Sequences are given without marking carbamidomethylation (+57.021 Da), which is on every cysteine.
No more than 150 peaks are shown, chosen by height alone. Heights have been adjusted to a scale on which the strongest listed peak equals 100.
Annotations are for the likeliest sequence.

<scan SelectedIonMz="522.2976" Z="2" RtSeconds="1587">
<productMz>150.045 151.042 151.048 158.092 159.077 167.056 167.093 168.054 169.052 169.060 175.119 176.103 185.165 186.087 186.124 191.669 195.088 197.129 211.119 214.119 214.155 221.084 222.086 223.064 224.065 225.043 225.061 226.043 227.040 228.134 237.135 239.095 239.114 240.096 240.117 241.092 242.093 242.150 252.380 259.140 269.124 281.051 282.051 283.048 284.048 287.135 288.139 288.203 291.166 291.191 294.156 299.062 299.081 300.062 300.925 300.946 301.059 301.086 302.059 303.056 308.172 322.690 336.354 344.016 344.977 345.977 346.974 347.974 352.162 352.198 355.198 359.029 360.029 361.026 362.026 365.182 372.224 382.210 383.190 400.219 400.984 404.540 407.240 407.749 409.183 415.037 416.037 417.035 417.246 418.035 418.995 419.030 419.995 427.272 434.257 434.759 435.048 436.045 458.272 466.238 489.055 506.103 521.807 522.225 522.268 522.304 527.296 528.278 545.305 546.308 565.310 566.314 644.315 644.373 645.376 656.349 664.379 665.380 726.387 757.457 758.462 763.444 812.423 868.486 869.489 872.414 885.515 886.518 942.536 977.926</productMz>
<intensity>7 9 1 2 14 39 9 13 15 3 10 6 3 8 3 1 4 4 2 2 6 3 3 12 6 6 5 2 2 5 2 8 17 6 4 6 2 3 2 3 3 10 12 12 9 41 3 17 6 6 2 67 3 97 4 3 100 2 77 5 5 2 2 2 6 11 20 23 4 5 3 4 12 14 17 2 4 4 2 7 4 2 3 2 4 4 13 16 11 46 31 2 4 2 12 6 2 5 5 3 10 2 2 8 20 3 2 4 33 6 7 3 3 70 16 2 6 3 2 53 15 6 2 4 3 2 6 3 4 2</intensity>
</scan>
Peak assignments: 175.119: y1, 288.203: y2, 417.246: y3, 545.305: y4, 644.373: y5, 322.690: y5++, 757.457: y6, 885.515: y7, 942.536: y8, 159.077: b2, 287.135: b3, 400.219: b4, 158.092: y1-NH3, 527.296: y4-H2O, 528.278: y4-NH3, 868.486: y7-NH3, 434.257: y7-H2O++, 269.124: b3-H2O, 382.210: b4-H2O, 383.190: b4-NH3, 259.140: a3, 372.224: a4, 288.139: b3 isotope, 434.759: y7-H2O++ isotope, 546.308: y4 isotope, 645.376: y5 isotope, 758.462: y6 isotope, 869.489: y7-NH3 isotope, 886.518: y7 isotope
Matches:
#1 TGQIVQELR	0.99
Modifications: none
Molecular formula: C44H78N14O15
Theoretical neutral mass: 1042.5771 Da
Precursor error: +3.4 ppm
Bonds covered: 8 of 8
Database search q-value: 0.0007
Observed mass: 1042.581 Da
Order not fixed by the main ion series: none

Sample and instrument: Experimental condition: organism: Botrytis cinerea; strain: B05.10; material: mycelium; genotype: wild type; medium: YEPD; extract: anti-lactyllysine enriched tryptic peptides. The protein sample was treated with trypsin for digestion. Setup: Q Exactive HF, HCD.